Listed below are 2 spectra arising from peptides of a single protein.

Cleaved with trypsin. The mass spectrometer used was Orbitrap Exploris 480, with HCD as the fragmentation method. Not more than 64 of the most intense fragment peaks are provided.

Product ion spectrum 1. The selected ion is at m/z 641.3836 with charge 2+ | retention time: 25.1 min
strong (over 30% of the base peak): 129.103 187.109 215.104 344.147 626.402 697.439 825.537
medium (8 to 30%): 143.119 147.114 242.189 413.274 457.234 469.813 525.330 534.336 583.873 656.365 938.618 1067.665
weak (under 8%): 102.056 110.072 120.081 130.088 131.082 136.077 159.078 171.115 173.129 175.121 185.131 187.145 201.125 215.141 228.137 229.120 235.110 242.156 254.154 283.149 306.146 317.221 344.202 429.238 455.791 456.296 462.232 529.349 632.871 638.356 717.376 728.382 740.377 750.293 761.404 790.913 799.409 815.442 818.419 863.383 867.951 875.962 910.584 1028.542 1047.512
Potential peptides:
1. N[+0.9840]VEIKAPGIIAR, probability 99%
Assigned peaks: imm E at 102.056, internal GI-CO at 143.119, internal GI at 171.115, y1+ at 175.121, internal IA at 185.131, a2+ at 187.109, internal VE-CO at 201.125, b2+ at 215.104, internal VE at 229.120, internal IK at 242.189, b3+ at 344.147, y8++ at 413.274, a4+ at 429.238, b4+ at 457.234, y9++ at 469.813, y10-H2O++ at 525.330, y5+ at 529.349, y10++ at 534.336, y11++ at 583.873, y6+ at 626.402, precursor-NH3++ at 632.871, b6-H2O+ at 638.356, b6+ at 656.365, y7+ at 697.439, y8+ at 825.537, y9+ at 938.618, y10+ at 1067.665

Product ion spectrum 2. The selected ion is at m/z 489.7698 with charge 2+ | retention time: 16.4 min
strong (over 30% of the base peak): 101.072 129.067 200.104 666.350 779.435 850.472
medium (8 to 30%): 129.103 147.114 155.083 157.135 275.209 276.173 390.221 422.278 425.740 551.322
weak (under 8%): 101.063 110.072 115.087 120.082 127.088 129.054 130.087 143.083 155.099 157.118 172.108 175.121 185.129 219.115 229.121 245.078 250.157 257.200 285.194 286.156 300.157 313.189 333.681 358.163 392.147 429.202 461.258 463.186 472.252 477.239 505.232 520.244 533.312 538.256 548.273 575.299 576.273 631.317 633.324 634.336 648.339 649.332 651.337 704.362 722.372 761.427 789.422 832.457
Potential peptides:
1. GAAIDEFKK, probability 99%
Assigned peaks: a2+ at 101.072, internal AA-CO at 115.087, imm F at 120.082, b2+ at 129.067, y1-H2O+ at 129.103, y1-NH3+ at 130.087, internal AA at 143.083, y1+ at 147.114, internal AI-CO at 157.135, a3+ at 172.108, internal AI at 185.129, b3+ at 200.104, internal ID at 229.121, internal DE at 245.078, y2-H2O+ at 257.200, y2+ at 275.209, internal FK at 276.173, a4+ at 285.194, internal AID at 300.157, b4+ at 313.189, y5++ at 333.681, internal IDE at 358.163, y6++ at 390.221, internal DEF at 392.147, y3+ at 422.278, y7++ at 425.740, internal AIDE at 429.202, y8++ at 461.258, internal IDEF at 505.232, internal DEFK at 520.244, y4-H2O+ at 533.312, y4+ at 551.322, y5-H2O+ at 648.339, y5+ at 666.350, y6-H2O+ at 761.427, y6+ at 779.435, y7-H2O+ at 832.457, y7+ at 850.472

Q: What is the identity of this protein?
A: ATP synthase subunit alpha (atpA, A0A4P6HP40, Solidesulfovibrio carbinolicus).

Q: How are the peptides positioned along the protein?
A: NVEIKAPGIIAR (128-139), GAAIDEFKK (490-498).

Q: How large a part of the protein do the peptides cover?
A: covered=21; length=502 residues; coverage=4%